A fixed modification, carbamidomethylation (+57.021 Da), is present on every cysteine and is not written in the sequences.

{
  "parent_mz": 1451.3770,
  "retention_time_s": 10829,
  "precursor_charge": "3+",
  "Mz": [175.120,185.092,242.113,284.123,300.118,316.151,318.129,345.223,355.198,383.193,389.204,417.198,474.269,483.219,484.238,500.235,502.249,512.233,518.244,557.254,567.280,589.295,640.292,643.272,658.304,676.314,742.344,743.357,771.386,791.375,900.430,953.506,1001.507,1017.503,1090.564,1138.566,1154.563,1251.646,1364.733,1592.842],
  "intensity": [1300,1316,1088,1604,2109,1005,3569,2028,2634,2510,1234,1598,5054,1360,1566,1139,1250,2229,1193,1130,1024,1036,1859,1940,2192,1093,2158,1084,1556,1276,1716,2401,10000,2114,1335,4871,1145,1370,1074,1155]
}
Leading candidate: TTDVTGTIELPEGVEMVMPGDNVNM[Oxidation]IVELIHPIAMDEGLR
Match confidence: tentative
Runners-up: TTDVTGTIELPEGVEMVM[Oxidation]PGDNVNMIVELIHPIAMDEGLR [doubtful]; TTDVTGTIELPEGVEM[Oxidation]VMPGDNVNMIVELIHPIAMDEGLR [doubtful]
The fragments leave the site open.
Source protein: Elongation factor Tu (tufB, B4F1I0)
Protein's organism: Proteus mirabilis
Observed mass: 4351.109 Da
Matched peaks (first sequence): 1001.507: y9 | 474.269: y4 | 1138.566: y10 | 318.129: b3 | 383.193: internal-PEGV | 512.233: internal-PEGVE | 658.304: b7-H2O | 300.118: b3-H2O | 345.223: y3 | 643.272: internal-PEGVEM | 900.430: b9-H2O | 284.123: internal-PEG | 417.198: b4 | 771.386: b8-H2O | 1251.646: y11 | 483.219: internal-PGDNV | 1090.564: y19++ | 185.092: b2-H2O | 175.120: y1 | 791.375: y7 | 389.204: a4 | 518.244: b5 | 1592.842: y14 | 500.235: b5-H2O | 557.254: b6-H2O | 676.314: b7 | 1364.733: y12 | 589.295: y5 | 316.151: internal-TDV

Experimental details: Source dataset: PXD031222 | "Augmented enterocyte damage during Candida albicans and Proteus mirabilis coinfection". Species in the dataset: Candida albicans and Proteus mirabilis HI4320. Sample details: strain: HI4320; medium: KBM cell culture medium; treatment: none (unconditioned medium); time: 5 h. Cleavage enzyme: trypsin. Note that the instrument was Q Exactive HF.